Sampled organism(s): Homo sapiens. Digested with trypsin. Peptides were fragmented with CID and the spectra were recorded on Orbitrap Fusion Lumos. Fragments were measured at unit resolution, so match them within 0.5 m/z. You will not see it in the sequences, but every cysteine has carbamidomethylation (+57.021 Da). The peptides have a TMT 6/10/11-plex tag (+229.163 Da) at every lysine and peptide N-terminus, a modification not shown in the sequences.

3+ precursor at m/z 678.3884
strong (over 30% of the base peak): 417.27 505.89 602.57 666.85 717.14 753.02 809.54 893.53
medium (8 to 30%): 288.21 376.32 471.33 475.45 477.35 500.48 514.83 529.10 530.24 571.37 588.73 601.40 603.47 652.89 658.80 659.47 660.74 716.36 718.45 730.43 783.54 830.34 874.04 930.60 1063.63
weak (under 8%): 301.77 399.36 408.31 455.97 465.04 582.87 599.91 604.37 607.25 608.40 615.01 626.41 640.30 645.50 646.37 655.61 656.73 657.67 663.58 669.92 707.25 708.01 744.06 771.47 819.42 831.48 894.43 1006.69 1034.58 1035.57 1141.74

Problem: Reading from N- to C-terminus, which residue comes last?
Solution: Lysine (K).

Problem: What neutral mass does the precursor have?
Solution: The neutral mass is 2032.143 Da, from (m/z − 1.00728) × 3.

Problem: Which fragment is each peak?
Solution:
y1 +K: 376.32
y3++ +PE: 301.77
y4 +D: 717.14
y5 +L: 830.34
y7 +GF: 1034.58
y10++ +TIA: 660.74
b5++: 408.31
b7++ +IA: 500.48
b8++ +G: 529.10
b9++ +F: 602.57
b10++ +L: 658.80
b11++ +D: 716.36
y5 isotope: 831.48

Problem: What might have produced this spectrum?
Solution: LYAHTIAGFLDPEK
Match confidence: almost certain, 99%

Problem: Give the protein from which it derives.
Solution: RNA polymerase II subunit A C-terminal domain phosphatase (CTDP1, Q9Y5B0), residues 251 to 264.

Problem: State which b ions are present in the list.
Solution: b5, b7, b8, b9, b10 and b11.

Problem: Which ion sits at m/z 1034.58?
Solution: m/z: 1034.58 | Ion: y7 | Description: the last 7 residues (GFLDPEK), charge 1+

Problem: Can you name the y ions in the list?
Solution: y1, y3, y4, y5, y7 and y10.